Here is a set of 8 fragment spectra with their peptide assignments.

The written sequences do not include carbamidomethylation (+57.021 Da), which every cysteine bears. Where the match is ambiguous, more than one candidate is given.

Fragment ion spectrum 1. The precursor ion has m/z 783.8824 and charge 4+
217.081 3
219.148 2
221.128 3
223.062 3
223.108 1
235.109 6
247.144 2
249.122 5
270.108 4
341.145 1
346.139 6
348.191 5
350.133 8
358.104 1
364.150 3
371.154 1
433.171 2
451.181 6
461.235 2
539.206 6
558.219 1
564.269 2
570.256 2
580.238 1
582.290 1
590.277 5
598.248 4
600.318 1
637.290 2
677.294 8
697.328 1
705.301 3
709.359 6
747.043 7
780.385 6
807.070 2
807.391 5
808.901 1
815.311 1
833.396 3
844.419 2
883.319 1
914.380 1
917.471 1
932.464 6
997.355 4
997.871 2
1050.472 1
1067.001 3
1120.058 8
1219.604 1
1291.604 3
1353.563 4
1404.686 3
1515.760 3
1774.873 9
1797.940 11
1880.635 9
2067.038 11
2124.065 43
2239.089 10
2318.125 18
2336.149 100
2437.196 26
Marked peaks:
461.235 y5
590.277 y6
705.301 y7
833.396 y8
932.464 y9
1797.940 y17
2067.038 y20
2124.065 y21
235.109 b2
350.133 b3
451.181 b4
598.248 b5
2318.125 y23-17
433.171 b4-18
580.238 b5-18
570.256 a5
270.108 internal PGD
341.145 internal PGDA
346.139 internal DTF-18
348.191 internal TFV
364.150 internal DTF
Best match: YADTFVTPNGPGDARPTAQQIVKDEGAEGK
Certainty: probable
Elemental formula: C135H210N38O48; Calculated monoisotopic mass: 3131.5160 Da; Precursor mass error: -4.9 ppm; Cleavages seen: 12 of 29; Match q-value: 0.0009; Order not fixed by the main ion series: Y1-A2, V6-N9, P11-D13, A14-I21, G26-K30

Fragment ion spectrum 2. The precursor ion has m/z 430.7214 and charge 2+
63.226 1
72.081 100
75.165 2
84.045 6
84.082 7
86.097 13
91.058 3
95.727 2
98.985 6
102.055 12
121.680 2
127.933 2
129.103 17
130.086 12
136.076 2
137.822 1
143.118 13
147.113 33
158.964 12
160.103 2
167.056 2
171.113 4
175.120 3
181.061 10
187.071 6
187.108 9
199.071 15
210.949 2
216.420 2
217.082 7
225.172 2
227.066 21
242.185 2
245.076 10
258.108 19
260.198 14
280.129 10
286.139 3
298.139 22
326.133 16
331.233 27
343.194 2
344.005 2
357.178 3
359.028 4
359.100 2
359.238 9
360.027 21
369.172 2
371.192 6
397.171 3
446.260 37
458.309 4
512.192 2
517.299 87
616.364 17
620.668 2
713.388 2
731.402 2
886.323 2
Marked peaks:
147.113 y1
260.198 y2
331.233 y3
446.260 y4
517.299 y5
616.364 y6
731.402 y7
245.076 b2
129.103 y1-18
130.086 y1-17
242.185 y2-18
713.388 y7-18
227.066 b2-18
326.133 b3-18
397.171 b4-18
512.192 b5-18
102.055 a1
217.082 a2
143.118 internal VA-28
171.113 internal VA
187.071 internal AD
258.108 internal ADA
286.139 internal DVA
357.178 internal VADA
371.192 internal ADAL
72.081 imm(V)
84.045 imm(E-18)
84.082 imm(K-17)
86.097 imm(L/I)
Best match: EDVADALK
Certainty: secure
Elemental formula: C36H61N9O15; Calculated monoisotopic mass: 859.4287 Da; Precursor mass error: -0.5 ppm; Cleavages seen: 7 of 7; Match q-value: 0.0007; Order not fixed by the main ion series: none

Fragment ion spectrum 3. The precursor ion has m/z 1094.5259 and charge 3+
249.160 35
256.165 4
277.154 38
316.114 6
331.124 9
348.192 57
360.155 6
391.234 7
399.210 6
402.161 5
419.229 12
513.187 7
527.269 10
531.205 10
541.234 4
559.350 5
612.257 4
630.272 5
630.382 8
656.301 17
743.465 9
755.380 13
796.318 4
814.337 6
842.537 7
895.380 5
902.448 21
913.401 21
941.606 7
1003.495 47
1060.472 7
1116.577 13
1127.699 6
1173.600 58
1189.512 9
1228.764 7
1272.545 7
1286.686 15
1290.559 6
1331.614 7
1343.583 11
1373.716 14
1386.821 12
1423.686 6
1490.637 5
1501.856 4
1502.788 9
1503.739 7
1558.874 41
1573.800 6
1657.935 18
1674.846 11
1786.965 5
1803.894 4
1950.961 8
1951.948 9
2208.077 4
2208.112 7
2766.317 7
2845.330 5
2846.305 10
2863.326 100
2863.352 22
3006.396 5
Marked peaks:
399.210 y3
527.269 y4
755.380 y6
902.448 y7
1003.495 y8
1116.577 y9
1173.600 y10
1286.686 y11
1373.716 y12
1573.800 y14
1674.846 y15
1803.894 y16
1950.961 y17
2208.077 y20
2766.317 y26
2863.352 y27
277.154 b2
348.192 b3
419.229 b4
1331.614 b14
2845.330 y27-18
2846.305 y27-17
249.160 a2
391.234 a4
256.165 internal IAA
541.234 internal PGGSQN
1951.948 y17 isotope
Best match: YIAAPGGSQNDSAVFETAESLGITFVEQSHR
Certainty: secure
Elemental formula: C143H217N39O50; Calculated monoisotopic mass: 3280.5636 Da; Precursor mass error: -2.4 ppm; Cleavages seen: 18 of 30; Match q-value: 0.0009; Protein: MGS-like domain-containing protein (BJF96_g4752, A0A2J8CVR0); Order not fixed by the main ion series: Y1-I2, G6-D11, S12-V14, A18-E19, V26-E27, S29-R31

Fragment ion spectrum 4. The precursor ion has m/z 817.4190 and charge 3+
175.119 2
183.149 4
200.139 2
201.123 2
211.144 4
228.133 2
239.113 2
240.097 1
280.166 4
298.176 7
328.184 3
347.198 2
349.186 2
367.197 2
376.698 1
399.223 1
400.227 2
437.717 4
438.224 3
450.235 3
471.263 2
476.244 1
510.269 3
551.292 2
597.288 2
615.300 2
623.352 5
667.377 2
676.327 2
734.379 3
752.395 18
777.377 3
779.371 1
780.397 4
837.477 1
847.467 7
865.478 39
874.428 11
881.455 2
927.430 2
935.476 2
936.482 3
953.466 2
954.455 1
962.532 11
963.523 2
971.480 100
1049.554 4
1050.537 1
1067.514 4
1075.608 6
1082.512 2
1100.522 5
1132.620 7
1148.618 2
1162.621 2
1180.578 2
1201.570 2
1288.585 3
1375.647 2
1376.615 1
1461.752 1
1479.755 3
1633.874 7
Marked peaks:
175.119 y1
476.244 y4
676.327 y6
777.377 y7
874.428 y8
437.717 y8^2+
971.480 y9
1100.522 y10
1201.570 y11
1375.647 y13
239.113 b2
510.269 b5
623.352 b6
752.395 b7
376.698 b7^2+
865.478 b8
962.532 b9
1075.608 b10
1479.755 b14
953.466 y9-18
954.455 y9-17
1082.512 y10-18
734.379 b7-18
847.467 b8-18
1461.752 b14-18
183.149 internal LP-28
201.123 internal TV
211.144 internal LP
280.166 internal PLS-18
298.176 internal PLS
367.197 internal PPTA
615.300 internal PLSSTE
Best match: HTTVALELPLSSTEPPTAEETAR
Certainty: secure
Elemental formula: C105H172N28O39; Calculated monoisotopic mass: 2449.2336 Da; Precursor mass error: +0.6 ppm; Cleavages seen: 15 of 22; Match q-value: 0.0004; Order not fixed by the main ion series: H1-T2, T3-A5, A18-E19, E20-A22

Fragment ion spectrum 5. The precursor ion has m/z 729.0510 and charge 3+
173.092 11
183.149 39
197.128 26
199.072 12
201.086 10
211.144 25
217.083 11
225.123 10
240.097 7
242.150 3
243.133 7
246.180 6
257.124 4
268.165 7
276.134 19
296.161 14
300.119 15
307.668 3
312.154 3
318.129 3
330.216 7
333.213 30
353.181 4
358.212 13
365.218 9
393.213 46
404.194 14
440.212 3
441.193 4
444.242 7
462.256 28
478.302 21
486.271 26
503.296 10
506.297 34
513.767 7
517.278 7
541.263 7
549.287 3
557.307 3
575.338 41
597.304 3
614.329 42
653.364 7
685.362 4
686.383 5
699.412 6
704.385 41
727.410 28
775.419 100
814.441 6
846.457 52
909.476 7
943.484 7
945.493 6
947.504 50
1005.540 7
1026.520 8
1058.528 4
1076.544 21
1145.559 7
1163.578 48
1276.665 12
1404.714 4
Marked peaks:
246.180 y2
333.213 y3
462.256 y4
575.338 y5
704.385 y6
775.419 y7
846.457 y8
947.504 y9
1076.544 y10
1163.578 y11
1276.665 y12
1404.714 y13
945.493 y17^2+
225.123 b2
296.161 b3
393.213 b4
506.297 b5
653.364 b6
909.476 b8
444.242 y4-18
1058.528 y10-18
1145.559 y11-18
1005.540 b9-17
197.128 a2
268.165 a3
365.218 a4
478.302 a5
173.092 internal TA
183.149 internal PL-28
199.072 internal SE-18
201.086 internal AE
211.144 internal PL
217.083 internal SE
242.150 internal QL
243.133 internal EI
257.124 internal QQ
276.134 internal FQ
300.119 internal SET-18
318.129 internal SET
358.212 internal PLF
404.194 internal FQQ
486.271 internal PLFQ
517.278 internal LFQQ
614.329 internal PLFQQ
727.410 internal PLFQQL
Best match: [Gln->pyro-Glu]-QIAPLFQQLSETAAEIESVK
Certainty: secure
Elemental formula: C98H157N23O33; Calculated monoisotopic mass: 2184.1314 Da; Precursor mass error: -0.1 ppm; Cleavages seen: 17 of 19; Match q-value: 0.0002; Order not fixed by the main ion series: Q1-I2, V19-K20

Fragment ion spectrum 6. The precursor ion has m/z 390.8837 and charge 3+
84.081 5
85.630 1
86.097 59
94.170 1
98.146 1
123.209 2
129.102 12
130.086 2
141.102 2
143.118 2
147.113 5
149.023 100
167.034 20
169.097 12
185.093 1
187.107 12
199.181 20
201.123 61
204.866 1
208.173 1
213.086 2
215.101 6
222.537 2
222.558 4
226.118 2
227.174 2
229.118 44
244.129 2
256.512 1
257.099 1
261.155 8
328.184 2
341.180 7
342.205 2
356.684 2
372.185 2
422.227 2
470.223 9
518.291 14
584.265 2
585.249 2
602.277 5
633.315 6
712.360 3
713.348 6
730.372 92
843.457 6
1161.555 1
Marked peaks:
147.113 y1
261.155 y2
518.291 y4
633.315 y5
730.372 y6
843.457 y7
422.227 y7^2+
215.101 b2
328.184 b3
129.102 y1-18
130.086 y1-17
244.129 y2-17
372.185 y3-18
712.360 y6-18
713.348 y6-17
356.684 y6-18^2+
187.107 a2
199.181 internal II-28
201.123 internal DI-28
213.086 internal PD
227.174 internal II
229.118 internal DI
341.180 internal PDK
470.223 internal PDKE
584.265 internal PDKEN
84.081 imm(K-17)
86.097 imm(L/I)
Best match: VDIIPDKENK
Certainty: secure
Elemental formula: C51H87N13O18; Calculated monoisotopic mass: 1169.6292 Da; Precursor mass error: +0.1 ppm; Cleavages seen: 7 of 9; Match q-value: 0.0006; Order not fixed by the main ion series: V1-D2, K7-E8

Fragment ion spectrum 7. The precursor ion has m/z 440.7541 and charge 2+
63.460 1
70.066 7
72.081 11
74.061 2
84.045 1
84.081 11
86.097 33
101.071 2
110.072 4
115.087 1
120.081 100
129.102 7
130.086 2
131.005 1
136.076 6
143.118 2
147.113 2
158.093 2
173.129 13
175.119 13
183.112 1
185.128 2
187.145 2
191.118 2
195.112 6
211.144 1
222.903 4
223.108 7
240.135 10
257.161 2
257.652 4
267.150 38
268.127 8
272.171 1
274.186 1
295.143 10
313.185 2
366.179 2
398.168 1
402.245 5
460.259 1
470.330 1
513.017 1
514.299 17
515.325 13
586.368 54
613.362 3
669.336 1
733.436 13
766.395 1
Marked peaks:
175.119 y1
274.186 y2
402.245 y3
515.325 y4
586.368 y5
733.436 y6
295.143 b2
366.179 b3
158.093 y1-17
257.161 y2-17
267.150 a2
185.128 internal AL
313.185 internal ALQ
72.081 imm(V)
84.045 imm(Q-17)
86.097 imm(L/I)
101.071 imm(Q)
120.081 imm(F)
Best match: FFALQVR
Certainty: secure
Elemental formula: C43H65N11O9; Calculated monoisotopic mass: 879.4967 Da; Precursor mass error: -3.4 ppm; Cleavages seen: 6 of 6; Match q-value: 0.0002; Order not fixed by the main ion series: none

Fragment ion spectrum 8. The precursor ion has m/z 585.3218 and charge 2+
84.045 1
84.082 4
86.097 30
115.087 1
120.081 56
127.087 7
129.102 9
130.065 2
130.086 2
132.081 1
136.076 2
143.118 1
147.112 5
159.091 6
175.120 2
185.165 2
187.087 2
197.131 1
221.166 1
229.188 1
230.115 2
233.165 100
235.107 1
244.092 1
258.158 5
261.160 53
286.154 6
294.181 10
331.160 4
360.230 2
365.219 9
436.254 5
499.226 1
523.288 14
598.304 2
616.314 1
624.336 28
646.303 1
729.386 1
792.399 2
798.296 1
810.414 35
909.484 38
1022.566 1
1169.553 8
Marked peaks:
147.112 y1
294.181 y2
365.219 y3
436.254 y4
523.288 y5
624.336 y6
810.414 y7
909.484 y8
1022.566 y9
261.160 b2
360.230 b3
129.102 y1-18
130.086 y1-17
792.399 y7-18
233.165 a2
230.115 internal SAA
258.158 internal VW-28
286.154 internal VW
331.160 internal TSAA
84.082 imm(K-17)
86.097 imm(L/I)
120.081 imm(F)
159.091 imm(W)
Best match: FIVWTSAAFK
Certainty: secure
Elemental formula: C59H84N12O13; Calculated monoisotopic mass: 1168.6281 Da; Precursor mass error: +0.8 ppm; Cleavages seen: 9 of 9; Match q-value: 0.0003; Order not fixed by the main ion series: none

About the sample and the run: Sample from Verticillium dahliae JR2. Digestion protease: trypsin. Note that the instrument was Q Exactive HF. Fragment peaks have been charge-reduced to 1+ wherever their charge could be determined.